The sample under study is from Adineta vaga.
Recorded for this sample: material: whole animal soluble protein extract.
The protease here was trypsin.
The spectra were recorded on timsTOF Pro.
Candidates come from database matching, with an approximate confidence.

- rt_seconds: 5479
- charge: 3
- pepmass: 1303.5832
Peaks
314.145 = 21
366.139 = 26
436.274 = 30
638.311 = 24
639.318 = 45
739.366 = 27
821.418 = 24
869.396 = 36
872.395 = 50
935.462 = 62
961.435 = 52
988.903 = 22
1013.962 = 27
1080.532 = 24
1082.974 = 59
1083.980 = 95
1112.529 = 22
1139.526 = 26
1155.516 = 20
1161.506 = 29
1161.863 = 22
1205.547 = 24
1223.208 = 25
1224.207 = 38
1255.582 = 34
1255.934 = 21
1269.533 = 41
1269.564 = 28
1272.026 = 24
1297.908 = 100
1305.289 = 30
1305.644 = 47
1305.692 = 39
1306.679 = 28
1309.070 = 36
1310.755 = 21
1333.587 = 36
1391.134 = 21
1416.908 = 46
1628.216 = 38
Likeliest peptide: ELGENLTDEELQEMINEADRDGDDEINEQEFLR (prob. 0.90)
Formula: C160H250N44O68S | Theoretical neutral mass: 3907.7178 Da | Share of listed intensity explained: 37% | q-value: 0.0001 | Observed mass: 3907.728 Da
Fragment assignments: {"b6-H2O+": 638.311, "b7-H2O+": 739.366, "y6+": 821.418, "b8+": 872.395, "y7+": 935.462, "y16++": 961.435, "y18++": 1082.974, "y19++": 1139.526, "y21++": 1269.564, "p-NH3+++": 1297.908, "b23++": 1309.070, "y22++": 1333.587}